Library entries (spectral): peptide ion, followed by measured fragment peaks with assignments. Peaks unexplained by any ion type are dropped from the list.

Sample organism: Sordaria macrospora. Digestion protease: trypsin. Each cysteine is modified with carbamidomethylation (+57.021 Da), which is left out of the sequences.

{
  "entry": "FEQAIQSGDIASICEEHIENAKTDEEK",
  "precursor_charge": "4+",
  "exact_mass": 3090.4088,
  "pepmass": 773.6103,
  "msms": [[242.150, 18, "int. IQ"], [249.123, 63, "a2"], [258.146, 19, "y2-H2O"], [260.088, 41, "int. SGD"], [276.155, 24, "y2"], [277.118, 60, "b2"], [311.137, 12, "y5++"], [313.187, 37, "int. QAI"], [329.144, 7, "int. EQA"], [345.179, 10, "int. KTD"], [373.173, 9, "int. SGDI"], [387.186, 13, "y3-H2O"], [388.145, 26, "b3-NH3"], [405.177, 97, "b3"], [448.220, 9, "a4"], [476.213, 100, "b4"], [520.226, 19, "y4"], [561.300, 23, "a5"], [571.290, 8, "b5-H2O"], [572.269, 11, "b5-NH3"], [589.296, 49, "b5"], [621.269, 50, "y5"], [700.326, 8, "b6-NH3"], [717.356, 17, "b6"], [749.363, 19, "y6"], [820.405, 8, "y7"], [934.442, 20, "y8"], [958.418, 11, "b17++"], [966.437, 49, "y16++"], [976.430, 57, "b9"], [1045.483, 8, "y9-H2O"], [1058.501, 7, "y18++"], [1063.493, 82, "y9"], [1176.569, 36, "y10"], [1188.021, 18, "y21++"], [1188.533, 38, "y21++ isotope"], [1313.614, 31, "y11"], [1731.756, 92, "y14"]]
}
Match confidence: 99%